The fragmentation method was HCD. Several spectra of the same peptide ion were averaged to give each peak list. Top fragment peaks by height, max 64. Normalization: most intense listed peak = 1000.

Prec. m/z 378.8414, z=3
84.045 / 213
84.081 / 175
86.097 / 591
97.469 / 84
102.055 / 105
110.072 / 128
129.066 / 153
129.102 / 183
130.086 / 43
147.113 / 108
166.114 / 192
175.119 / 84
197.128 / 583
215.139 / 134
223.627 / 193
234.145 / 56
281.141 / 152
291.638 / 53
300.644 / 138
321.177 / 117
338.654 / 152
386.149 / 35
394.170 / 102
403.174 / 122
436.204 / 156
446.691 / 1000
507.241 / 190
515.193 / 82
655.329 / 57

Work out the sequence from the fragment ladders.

In neutral form, the 3+ precursor at m/z 378.8414 has a mass of 1133.502 Da.

y series read C-terminus first; origin at water plus a proton (19.018):
y1 147.113: +128.095 = K
y2 234.145: +87.032 = S
y3 321.177: +87.032 = S
y4 436.204: +115.027 = D
y5 507.241: +71.037 = A
Last y -> MH+ (whole peptide): 627.27 = an open gap

b series (read from the N-terminus; start 1.007, a proton):
b ion 386.149: +385.142 = an open gap
b ion 515.193: +129.044 = E

b 515.193 plus y 507.241 differs from the neutral mass plus two protons by 113.08 = L/I

From these steps alone: <385.142>ELADSSK. Leu and Ile weigh the same, so both are written L.

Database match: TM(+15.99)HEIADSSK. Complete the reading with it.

385.142: TM(+15.99)H, 385.142 by calculation
Calculated mass 1133.502 Da; observed 1133.502 Da.

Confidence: 0.99
Explained peaks:
* 147.113 = y1
* 234.145 = y2
* 321.177 = y3
* 436.204 = y4
* 507.241 = y5
* 386.149 = b3
* 515.193 = b4
* 129.102 = y1-H2O
* 130.086 = y1-NH3
* 84.045 = immonium E-H2O
* 84.081 = immonium K-NH3
* 86.097 = immonium L/I
* 102.055 = immonium E
* 110.072 = immonium H